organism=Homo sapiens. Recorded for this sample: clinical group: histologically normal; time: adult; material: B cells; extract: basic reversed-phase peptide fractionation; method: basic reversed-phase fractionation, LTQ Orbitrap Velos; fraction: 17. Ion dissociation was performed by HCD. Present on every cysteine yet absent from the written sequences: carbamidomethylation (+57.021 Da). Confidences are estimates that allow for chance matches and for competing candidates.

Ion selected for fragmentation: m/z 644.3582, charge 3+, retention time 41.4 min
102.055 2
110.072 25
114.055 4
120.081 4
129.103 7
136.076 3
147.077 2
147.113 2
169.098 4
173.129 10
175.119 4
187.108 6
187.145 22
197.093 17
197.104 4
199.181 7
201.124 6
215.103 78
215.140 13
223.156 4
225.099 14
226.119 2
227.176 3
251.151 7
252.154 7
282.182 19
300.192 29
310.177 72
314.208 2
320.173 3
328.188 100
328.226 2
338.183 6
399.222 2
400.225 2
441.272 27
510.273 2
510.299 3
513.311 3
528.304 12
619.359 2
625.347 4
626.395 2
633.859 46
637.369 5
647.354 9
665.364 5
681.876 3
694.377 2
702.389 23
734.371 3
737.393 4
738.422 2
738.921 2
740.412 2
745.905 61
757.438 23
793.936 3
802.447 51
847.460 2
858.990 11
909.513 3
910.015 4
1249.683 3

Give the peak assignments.
y1 at 147.077, y6 at 757.438, y10++ at 633.859, y11++ at 702.389, y12++ at 745.905, y13++ at 802.447, y14++ at 858.990, y15++ at 909.513, b1 at 114.055, b2 at 215.103, b3 at 328.188, b4 at 441.272, b5 at 528.304, b6 at 665.364, y6-NH3 at 740.412, y10-NH3 at 1249.683, y10-NH3++ at 625.347, y12-NH3++ at 737.393, y13-NH3++ at 793.936, b2-H2O at 197.093, b3-H2O at 310.177, b5-H2O at 510.299, b6-H2O at 647.354, a2 at 187.108, a3 at 300.192, a6 at 637.369, int LS-CO at 173.129, int TL-CO at 187.145, int SH-CO at 197.104, int LL-CO at 199.181, int LS at 201.124, int TL at 215.140, int SH at 225.099, int PQ at 226.119, int LL at 227.176, int LLS at 314.208, int LSH-H2O at 320.173, int TLL at 328.226, int LSH at 338.183, imm(H) at 110.072, imm(F) at 120.081, y15++ iso1 at 910.015

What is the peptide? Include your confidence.
(ac)-ATLLSHPQQRPPFLRQ (almost certain)

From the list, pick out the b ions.
b1, b2, b3, b4, b5 and b6.

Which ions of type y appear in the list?
y1, y6, y10, y11, y12, y13, y14 and y15.

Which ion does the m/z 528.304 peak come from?
m/z 528.304 is identified as b5, representing the first 5 residues (ATLLS), charge 1+.